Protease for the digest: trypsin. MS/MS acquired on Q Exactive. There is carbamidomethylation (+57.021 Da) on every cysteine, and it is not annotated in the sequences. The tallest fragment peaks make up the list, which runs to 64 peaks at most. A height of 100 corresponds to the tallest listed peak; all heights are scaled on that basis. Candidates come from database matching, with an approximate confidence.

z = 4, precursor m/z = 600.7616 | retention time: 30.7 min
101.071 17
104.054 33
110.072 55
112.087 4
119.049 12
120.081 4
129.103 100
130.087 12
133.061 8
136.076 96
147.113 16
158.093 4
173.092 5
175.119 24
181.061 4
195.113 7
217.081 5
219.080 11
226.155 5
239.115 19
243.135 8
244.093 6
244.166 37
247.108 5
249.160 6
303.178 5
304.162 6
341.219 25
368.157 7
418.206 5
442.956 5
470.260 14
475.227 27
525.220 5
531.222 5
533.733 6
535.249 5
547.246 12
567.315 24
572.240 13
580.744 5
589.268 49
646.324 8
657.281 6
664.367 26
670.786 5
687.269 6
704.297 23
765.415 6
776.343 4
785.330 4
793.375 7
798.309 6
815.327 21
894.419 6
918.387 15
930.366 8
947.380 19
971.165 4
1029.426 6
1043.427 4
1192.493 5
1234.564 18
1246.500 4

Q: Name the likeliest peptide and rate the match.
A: HTEYSGKDMQYIDQDNGNER (very strong, 99%)

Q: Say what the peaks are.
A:
175.119 → y1
304.162 → y2
418.206 → y3
475.227 → y4
589.268 → y5
704.297 → y6
947.380 → y8
239.115 → b2
368.157 → b3
531.222 → b4
918.387 → b8
525.220 → b9++
670.786 → b11++
158.093 → y1-NH3
572.240 → y5-NH3
687.269 → y6-NH3
815.327 → y7-NH3
930.366 → y8-NH3
580.744 → b10-NH3++
244.093 → int. DQ
101.071 → imm Q
104.054 → imm M
110.072 → imm H
112.087 → imm R-NH3
136.076 → imm Y

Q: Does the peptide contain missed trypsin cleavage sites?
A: Missed cleavage count: 1; located after K7.